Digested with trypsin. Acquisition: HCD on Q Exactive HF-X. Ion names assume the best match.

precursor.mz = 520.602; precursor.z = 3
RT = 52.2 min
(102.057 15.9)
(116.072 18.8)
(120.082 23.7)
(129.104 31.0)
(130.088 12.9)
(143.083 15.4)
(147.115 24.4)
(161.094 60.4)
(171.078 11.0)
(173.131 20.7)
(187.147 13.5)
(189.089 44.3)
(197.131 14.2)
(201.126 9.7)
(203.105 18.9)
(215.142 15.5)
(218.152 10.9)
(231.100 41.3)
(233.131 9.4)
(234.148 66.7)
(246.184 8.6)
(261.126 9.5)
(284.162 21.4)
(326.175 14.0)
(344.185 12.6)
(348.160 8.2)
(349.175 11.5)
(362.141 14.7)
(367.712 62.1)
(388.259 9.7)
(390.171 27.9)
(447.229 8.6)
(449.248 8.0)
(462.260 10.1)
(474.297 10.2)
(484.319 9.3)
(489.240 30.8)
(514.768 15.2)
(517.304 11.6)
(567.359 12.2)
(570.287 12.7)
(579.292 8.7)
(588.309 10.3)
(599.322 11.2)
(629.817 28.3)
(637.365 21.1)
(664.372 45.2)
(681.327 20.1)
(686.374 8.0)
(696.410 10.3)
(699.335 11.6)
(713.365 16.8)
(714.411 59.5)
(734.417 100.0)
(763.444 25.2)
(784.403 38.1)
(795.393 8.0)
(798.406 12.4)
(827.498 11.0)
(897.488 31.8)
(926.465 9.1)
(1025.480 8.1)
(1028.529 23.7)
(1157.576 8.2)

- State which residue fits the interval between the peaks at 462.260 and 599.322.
  Gap 137.062: histidine (H), residue mass 137.059.

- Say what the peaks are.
  234.148  y2
161.094  a2
189.089  b2
784.403  y7
897.488  y8
129.104  y1-H2O
629.817  y11++
147.115  y1
1028.529  y9
284.162  b3-H2O
713.365  y6
102.057  immonium E
514.768  y9++
362.141  int(TEM)
326.175  int(LTE-H2O)
130.088  y1-NH3
570.287  y10-H2O++
344.185  int(LTE)
349.175  y3
599.322  y5
171.078  b2-H2O
462.260  y4
579.292  y10++
1157.576  y10
449.248  y8++

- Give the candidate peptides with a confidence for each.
  1. TSLTEMLANHLDSK, probability 99%
Likely also present: EKADPASVVFEAVAK (3+, m/z 520.95): y2 218.152, y4 388.259, y5 517.304, y6 664.372, b7 699.335, y7 763.444, b8 798.406